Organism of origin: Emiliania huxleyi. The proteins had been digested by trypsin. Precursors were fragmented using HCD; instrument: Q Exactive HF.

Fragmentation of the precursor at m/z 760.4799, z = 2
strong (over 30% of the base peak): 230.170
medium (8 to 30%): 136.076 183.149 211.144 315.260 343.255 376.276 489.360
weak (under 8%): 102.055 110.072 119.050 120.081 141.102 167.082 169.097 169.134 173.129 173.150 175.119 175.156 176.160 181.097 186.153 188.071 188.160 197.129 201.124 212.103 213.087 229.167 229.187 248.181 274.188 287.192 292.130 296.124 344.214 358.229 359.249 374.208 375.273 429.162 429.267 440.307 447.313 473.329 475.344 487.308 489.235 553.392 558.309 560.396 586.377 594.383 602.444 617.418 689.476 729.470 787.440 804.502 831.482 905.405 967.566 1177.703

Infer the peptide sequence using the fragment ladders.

The neutral mass calculated from the precursor m/z 760.4799 and charge 2+ is 1518.945 Da.

In the y series, reading runs from the C-terminus and begins at water plus a proton (19.018):
y1 376.276: +357.258 = K(+229.16)
y2 489.360: +113.084 = L/I
y3 602.444: +113.084 = L/I
y4 689.476: +87.032 = S
y5 804.502: +115.026 = D
y6 967.566: +163.064 = Y
y8 1177.703: +210.137 = a gap (could be L/I + P, in either order)
From the last y ion up to MH+: 342.25 = L/I with the terminal +229.16

b ions, from the N-terminus, starting at a proton (1.007):
b1 343.255: +342.248 = L/I with the terminal +229.16
b2 440.307: +97.052 = P
b3 553.392: +113.085 = L/I
b5 831.482: +278.090 = a gap (could be D + Y, or F + M, or M + M(+15.99), in either order)

The match is the peptide [TMT6plex]-LPLYDSLLK[TMT6plex]. Its calculated mass is 1518.943 Da. The mass differences alone cannot distinguish L from I.

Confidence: near certain
Interpreted peaks: 376.276 = y1 +K[TMT6plex], 489.360 = y2 +L, 602.444 = y3 +L, 689.476 = y4 +S, 804.502 = y5 +D, 967.566 = y6 +Y, 1177.703 = y8 +PL, 343.255 = b1 +[TMT6plex]-L, 440.307 = b2 +P, 553.392 = b3 +L, 831.482 = b5 +YD, 359.249 = y1-NH3, 315.260 = a1, 374.208 = internal PLY, 489.235 = internal PLYD, 136.076 = imm(Y), 230.170 = tag ion